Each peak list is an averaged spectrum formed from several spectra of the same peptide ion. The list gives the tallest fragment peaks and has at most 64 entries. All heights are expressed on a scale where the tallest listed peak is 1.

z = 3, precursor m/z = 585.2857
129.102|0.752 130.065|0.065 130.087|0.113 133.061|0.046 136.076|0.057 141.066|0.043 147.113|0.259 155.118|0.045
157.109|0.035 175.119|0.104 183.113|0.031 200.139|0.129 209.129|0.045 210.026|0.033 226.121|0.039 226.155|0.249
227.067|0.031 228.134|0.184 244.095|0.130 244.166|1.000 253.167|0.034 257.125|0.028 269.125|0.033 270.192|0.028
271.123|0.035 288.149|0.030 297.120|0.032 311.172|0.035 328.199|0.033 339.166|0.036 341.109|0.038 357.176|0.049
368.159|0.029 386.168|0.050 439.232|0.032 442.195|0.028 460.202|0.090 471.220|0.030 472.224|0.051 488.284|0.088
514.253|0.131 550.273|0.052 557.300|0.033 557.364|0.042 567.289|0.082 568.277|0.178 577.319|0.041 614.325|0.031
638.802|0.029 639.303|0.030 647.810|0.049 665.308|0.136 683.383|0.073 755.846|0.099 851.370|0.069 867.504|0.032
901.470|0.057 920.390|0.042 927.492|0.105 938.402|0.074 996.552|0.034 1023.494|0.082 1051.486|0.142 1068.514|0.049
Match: MRVYDGESLKDTDPK - almost certain, 99%
Mods: none
Chemical formula: C74H120N20O27S
Calculated mass: 1752.8352 Da
Backbone bonds with an ion: 8 of 14
Protein: Serine/threonine kinase YeaG (yeaG, P0ACY3)
Residues: 385-399
Protein's organism: Escherichia coli
Peak identities:
129.102|0.752[y1-H2O] 130.065|0.065[n/a] 130.087|0.113[y1-NH3] 133.061|0.046[n/a] 136.076|0.057[imm Y] 141.066|0.043[n/a] 147.113|0.259[y1] 155.118|0.045[n/a]
157.109|0.035[n/a] 175.119|0.104[n/a] 183.113|0.031[n/a] 200.139|0.129[n/a] 209.129|0.045[n/a] 210.026|0.033[n/a] 226.121|0.039[n/a] 226.155|0.249[y2-H2O]
227.067|0.031[n/a] 228.134|0.184[n/a] 244.095|0.130[n/a] 244.166|1.000[y2] 253.167|0.034[n/a] 257.125|0.028[n/a] 269.125|0.033[n/a] 270.192|0.028[n/a]
271.123|0.035[b2-NH3] 288.149|0.030[b2] 297.120|0.032[n/a] 311.172|0.035[n/a] 328.199|0.033[n/a] 339.166|0.036[n/a] 341.109|0.038[n/a] 357.176|0.049[n/a]
368.159|0.029[n/a] 386.168|0.050[n/a] 439.232|0.032[n/a] 442.195|0.028[n/a] 460.202|0.090[int KDTD] 471.220|0.030[n/a] 472.224|0.051[n/a] 488.284|0.088[n/a]
514.253|0.131[n/a] 550.273|0.052[n/a] 557.300|0.033[n/a] 557.364|0.042[n/a] 567.289|0.082[n/a] 568.277|0.178[n/a] 577.319|0.041[n/a] 614.325|0.031[n/a]
638.802|0.029[b11-H2O 2+] 639.303|0.030[b11-H2O 2+ isotope] 647.810|0.049[b11 2+] 665.308|0.136[b5] 683.383|0.073[n/a] 755.846|0.099[b13 2+] 851.370|0.069[b7] 867.504|0.032[n/a]
901.470|0.057[n/a] 920.390|0.042[b8-H2O] 927.492|0.105[n/a] 938.402|0.074[b8] 996.552|0.034[n/a] 1023.494|0.082[a9] 1051.486|0.142[b9] 1068.514|0.049[n/a]

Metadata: Sample origin: Escherichia coli. Tandem mass spectra were obtained by HCD.